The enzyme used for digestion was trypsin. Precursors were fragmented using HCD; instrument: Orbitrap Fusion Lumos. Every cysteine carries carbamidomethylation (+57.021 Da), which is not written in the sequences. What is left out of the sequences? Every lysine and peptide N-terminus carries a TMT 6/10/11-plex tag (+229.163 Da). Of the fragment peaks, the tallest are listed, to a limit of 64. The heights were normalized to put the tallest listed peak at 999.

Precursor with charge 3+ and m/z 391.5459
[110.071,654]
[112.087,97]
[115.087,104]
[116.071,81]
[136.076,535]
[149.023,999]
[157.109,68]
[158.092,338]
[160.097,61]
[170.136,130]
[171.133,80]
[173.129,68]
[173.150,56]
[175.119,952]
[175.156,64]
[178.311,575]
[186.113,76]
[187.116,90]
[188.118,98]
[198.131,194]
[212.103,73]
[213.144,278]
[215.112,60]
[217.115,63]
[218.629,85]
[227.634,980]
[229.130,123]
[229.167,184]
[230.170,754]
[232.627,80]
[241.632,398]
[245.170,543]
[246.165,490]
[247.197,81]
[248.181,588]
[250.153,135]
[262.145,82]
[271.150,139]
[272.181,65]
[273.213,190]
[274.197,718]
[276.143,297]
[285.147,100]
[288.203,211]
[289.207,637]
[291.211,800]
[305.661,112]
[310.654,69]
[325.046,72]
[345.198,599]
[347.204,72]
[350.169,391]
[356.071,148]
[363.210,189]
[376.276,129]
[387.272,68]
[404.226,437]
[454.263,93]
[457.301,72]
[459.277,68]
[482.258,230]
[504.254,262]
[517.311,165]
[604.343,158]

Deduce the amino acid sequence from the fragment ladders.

The precursor at m/z 391.5459, charge 3+, has a neutral mass of 1171.616 Da.

Stepping through the y ions from the C-terminus, beginning from water plus a proton (19.018):
y1 175.119: +156.101 = R
y3 347.204: +172.085 = a gap consistent with A + T
y4 404.226: +57.022 = G
y5 517.311: +113.085 = L/I
y6 604.343: +87.032 = S
Spacing between the final y ion and MH+: 568.28 = a stretch that the mass alone does not identify

We read the b series from the N-terminus, starting from a proton (1.007):
b1 345.198: +344.191 = D with the terminal +229.16
b2 482.258: +137.060 = H

The complement of y 604.343 lies 87.03 from b 482.258: S

What the steps support is DHSSLG[172.085]R; they leave the rest open. Read L as L or I.

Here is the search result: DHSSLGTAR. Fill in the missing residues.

172.085 Da is TA, whose residues add up to 172.085.
Peptide mass: 1171.615 Da (calculated).

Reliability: very high, 99%
Ions assigned:
- 175.12: y1+
- 347.20: y3+
- 404.23: y4+
- 517.31: y5+
- 604.34: y6+
- 345.20: b1+
- 482.26: b2+
- 241.63: b2++
- 285.15: b3++
- 157.11: y1-H2O+
- 158.09: y1-NH3+
- 229.13: y2-NH3+
- 250.15: y5-H2O++
- 232.63: b2-H2O++
- 276.14: b3-H2O++
- 454.26: a2+
- 110.07: imm H
- 112.09: imm R-NH3
- 230.17: whole tag